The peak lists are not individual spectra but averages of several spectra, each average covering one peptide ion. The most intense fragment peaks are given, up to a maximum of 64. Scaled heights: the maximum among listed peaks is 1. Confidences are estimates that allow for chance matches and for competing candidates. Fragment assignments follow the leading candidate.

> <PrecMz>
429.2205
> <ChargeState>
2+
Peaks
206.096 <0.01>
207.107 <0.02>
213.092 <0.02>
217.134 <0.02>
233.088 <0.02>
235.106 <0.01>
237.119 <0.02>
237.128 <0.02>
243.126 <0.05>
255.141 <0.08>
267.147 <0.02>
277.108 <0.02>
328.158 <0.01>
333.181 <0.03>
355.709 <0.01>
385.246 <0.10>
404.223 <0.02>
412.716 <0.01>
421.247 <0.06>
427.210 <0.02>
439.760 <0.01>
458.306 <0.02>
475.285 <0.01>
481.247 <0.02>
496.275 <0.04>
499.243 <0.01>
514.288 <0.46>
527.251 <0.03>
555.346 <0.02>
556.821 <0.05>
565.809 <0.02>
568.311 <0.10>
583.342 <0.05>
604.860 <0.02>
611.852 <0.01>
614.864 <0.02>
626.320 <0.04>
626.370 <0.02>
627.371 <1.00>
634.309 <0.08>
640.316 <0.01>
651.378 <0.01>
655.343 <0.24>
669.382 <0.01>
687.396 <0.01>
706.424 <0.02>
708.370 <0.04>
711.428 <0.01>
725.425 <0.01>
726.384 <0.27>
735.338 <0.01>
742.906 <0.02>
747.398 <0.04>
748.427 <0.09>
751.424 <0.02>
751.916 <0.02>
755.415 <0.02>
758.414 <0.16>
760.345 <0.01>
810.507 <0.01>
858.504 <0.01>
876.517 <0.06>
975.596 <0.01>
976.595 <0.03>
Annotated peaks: 421.247 = y3, 568.311 = y4, 655.343 = y5, 726.384 = y6, 404.223 = y3-NH3, 708.370 = y6-H2O
Peptide: MASFFVR
P(correct): 99%
Modifications: none
Monoisotopic mass: 856.4265 Da
Bond coverage: 4 of 6
Residues whose order the peaks leave open: F5-R7

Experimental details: Biological source: Zea mays. The data were collected using CID fragmentation.